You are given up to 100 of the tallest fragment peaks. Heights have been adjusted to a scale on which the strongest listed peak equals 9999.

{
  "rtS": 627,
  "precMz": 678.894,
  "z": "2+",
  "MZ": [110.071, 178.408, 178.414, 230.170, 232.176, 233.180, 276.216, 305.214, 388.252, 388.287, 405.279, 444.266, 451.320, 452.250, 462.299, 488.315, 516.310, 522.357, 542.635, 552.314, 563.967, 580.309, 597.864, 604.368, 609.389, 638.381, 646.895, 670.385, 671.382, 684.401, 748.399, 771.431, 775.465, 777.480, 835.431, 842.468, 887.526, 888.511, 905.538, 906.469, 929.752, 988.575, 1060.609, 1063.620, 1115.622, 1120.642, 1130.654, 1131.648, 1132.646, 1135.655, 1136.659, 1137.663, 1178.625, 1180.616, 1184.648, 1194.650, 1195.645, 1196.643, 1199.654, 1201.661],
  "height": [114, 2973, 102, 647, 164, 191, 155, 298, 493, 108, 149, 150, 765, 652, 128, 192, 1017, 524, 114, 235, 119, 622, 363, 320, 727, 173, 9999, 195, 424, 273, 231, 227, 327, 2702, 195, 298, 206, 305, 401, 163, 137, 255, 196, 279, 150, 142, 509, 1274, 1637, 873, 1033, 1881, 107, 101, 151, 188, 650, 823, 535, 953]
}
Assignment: (tmtpro)-M(ox)QPASAK(tmtpro) (99%)
Mods: a TMTpro tag on the N-terminus, oxidation on M1 and a TMTpro tag on K7
Molecular formula: C46[13C]14H103N11[15N]4O17S
Protein: Prostaglandin E synthase 3 (PTGES3, Q15185)
Order not fixed by the main ion series: P3-A4
Matched peaks: cleaved tag 305.21, y6-H2O++ 444.27, y1+ 451.32, b1+ 452.25, b2-CH4SO+ 516.31, y2+ 522.36, a2+ 552.31, b2+ 580.31, y3+ 609.39, precursor-CH4SO++ 646.90, precursor-NH3++ 670.39, b4-CH4SO+ 684.40, b4+ 748.40, b5-CH4SO+ 771.43, y5+ 777.48, b5+ 835.43, b6-CH4SO+ 842.47, y6-H2O+ 887.53, y6-NH3+ 888.51, y6+ 905.54, b6+ 906.47

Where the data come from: The sample was prepared from Homo sapiens. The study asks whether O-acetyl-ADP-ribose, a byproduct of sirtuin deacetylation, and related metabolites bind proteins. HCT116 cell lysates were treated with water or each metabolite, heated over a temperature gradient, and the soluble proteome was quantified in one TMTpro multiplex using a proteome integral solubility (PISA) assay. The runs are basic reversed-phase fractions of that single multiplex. Sample conditions: strain: HCT116; material: cell lysate; extract: soluble fraction after 48-58 °C heat gradient; multiplexed treatments: water control, O-acetyl-ADP-ribose, ADP-ribose, nicotinamide, NAD, AMP (1 mM each). Protease: trypsin. Spectra were recorded on Orbitrap Fusion Lumos using HCD fragmentation.